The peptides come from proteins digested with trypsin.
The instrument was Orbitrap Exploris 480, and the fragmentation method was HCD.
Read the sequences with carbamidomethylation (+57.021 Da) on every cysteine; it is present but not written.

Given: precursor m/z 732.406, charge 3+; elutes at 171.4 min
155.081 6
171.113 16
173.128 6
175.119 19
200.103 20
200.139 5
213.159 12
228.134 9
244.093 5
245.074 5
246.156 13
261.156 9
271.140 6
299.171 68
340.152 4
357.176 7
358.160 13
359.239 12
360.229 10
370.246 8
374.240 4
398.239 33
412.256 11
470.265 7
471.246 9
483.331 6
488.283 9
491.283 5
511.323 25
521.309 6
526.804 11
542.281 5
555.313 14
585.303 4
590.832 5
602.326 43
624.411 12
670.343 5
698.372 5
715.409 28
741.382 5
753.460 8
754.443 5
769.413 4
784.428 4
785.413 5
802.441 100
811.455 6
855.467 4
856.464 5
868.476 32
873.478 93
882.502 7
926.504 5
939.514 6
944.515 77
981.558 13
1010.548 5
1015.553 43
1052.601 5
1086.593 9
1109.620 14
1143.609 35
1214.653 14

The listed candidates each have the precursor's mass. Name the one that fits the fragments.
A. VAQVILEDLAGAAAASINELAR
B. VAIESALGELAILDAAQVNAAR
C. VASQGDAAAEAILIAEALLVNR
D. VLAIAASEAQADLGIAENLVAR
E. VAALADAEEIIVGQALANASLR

VAQVILEDLAGAAAASINELAR, option A. Matched b and y ions: 22 for A, 3 for B, 2 for C, 4 for D and 3 for E.

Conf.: firm
Marked peaks: 175.119 is y1 +R | 246.156 is y2 +A | 359.239 is y3 +L | 488.283 is y4 +E | 602.326 is y5 +N | 715.409 is y6 +I | 802.441 is y7 +S | 873.478 is y8 +A | 944.515 is y9 +A | 1015.553 is y10 +A | 1086.593 is y11 +A | 1143.609 is y12 +G | 1214.653 is y13 +A | 171.113 is b2 +VA | 299.171 is b3 +Q | 398.239 is b4 +V | 511.323 is b5 +I | 624.411 is b6 +L | 868.476 is b8 +ED | 981.558 is b9 +L | 1052.601 is b10 +A | 1109.620 is b11 +G | 585.303 is y5-NH3 | 784.428 is y7-H2O | 785.413 is y7-NH3 | 855.467 is y8-H2O | 926.504 is y9-H2O | 370.246 is a4 | 483.331 is a5 | 200.103 is int(AQ) | 200.139 is int(QV-CO) | 213.159 is int(VI) | 228.134 is int(QV) | 244.093 is int(NE) | 271.140 is int(AGAA) | 340.152 is int(LED-H2O) | 357.176 is int(INE) | 358.160 is int(LED) | 412.256 is int(AQVI) | 471.246 is int(ILED)